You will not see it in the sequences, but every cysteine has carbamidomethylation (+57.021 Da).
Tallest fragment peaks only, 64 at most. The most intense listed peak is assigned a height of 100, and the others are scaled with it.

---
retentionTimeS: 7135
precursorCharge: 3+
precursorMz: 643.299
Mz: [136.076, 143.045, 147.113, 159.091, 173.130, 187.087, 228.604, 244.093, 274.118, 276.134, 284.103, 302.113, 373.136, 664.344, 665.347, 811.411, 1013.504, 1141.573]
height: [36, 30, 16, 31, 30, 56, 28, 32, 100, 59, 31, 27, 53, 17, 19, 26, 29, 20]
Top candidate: DWNEELQTTFEMTRK
Confidence: 90%
Formula: C83H126N22O29S
Calculated mass: 1926.8782 Da
Cleavages seen: 6 of 14
Protein: Clustered mitochondria protein homolog (clu-1, P34466)
Residues: 355-369
Taxon: Caenorhabditis elegans
Peak assignments:
y1: 147.113
imm(W): 159.091
internal-NE: 244.093
a2: 274.118
b2-H2O: 284.103
b2: 302.113
internal-NEE: 373.136
y5: 664.344
y6: 811.411
y8: 1013.504
y9: 1141.573

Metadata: The sample was prepared from Caenorhabditis elegans. The study asks how C. elegans encodes a learned salt concentration, and seeks neuronal targets of the kinase PKC-1. Neuron-specific proteins were biotinylated by pan-neuronal TurboID and enriched with streptavidin. Total and phosphopeptide profiles were then compared between pkc-1 loss-of-function mutants and worms expressing gain-of-function pkc-1 pan-neuronally, in triplicate. Experimental condition: material: whole animals, neuronal proteins labelled by TurboID; genotype: pan-neuronal pkc-1(A160E) gain of function; pan-neuronal TurboID; time: young adult; extract: streptavidin-enriched proteins, total peptides. Protein digestion was performed with trypsin. Fragmentation: HCD; instrument: Q Exactive HF.